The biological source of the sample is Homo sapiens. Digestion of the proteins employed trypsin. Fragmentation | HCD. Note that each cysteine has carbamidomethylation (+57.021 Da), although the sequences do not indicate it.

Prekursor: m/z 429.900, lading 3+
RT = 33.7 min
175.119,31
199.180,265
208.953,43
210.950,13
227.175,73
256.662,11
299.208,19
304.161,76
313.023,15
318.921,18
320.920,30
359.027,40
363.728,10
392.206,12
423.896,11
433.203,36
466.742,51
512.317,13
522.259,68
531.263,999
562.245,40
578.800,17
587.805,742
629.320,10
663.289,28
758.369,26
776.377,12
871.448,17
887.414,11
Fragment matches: 531.263 (y8++), 587.805 (y9++), 199.180 (a2), 304.161 (y2), 227.175 (b2), 522.259 (y8-H2O++), 466.742 (y7++), 562.245 (y4), 433.203 (y3), 175.119 (y1), 663.289 (y5), 758.369 (y6-H2O), 578.800 (y9-H2O++), 512.317 (b4), 776.377 (y6), 392.206 (y9+++), 256.662 (b4++), 423.896 (p-H2O+++), 363.728 (b6++)
Peptide call: LLERITEEER, 99%
Monoisotopic mass: 1286.6830 Da | Precursor neutral mass: 1286.678 Da | Stretches of unproven order: none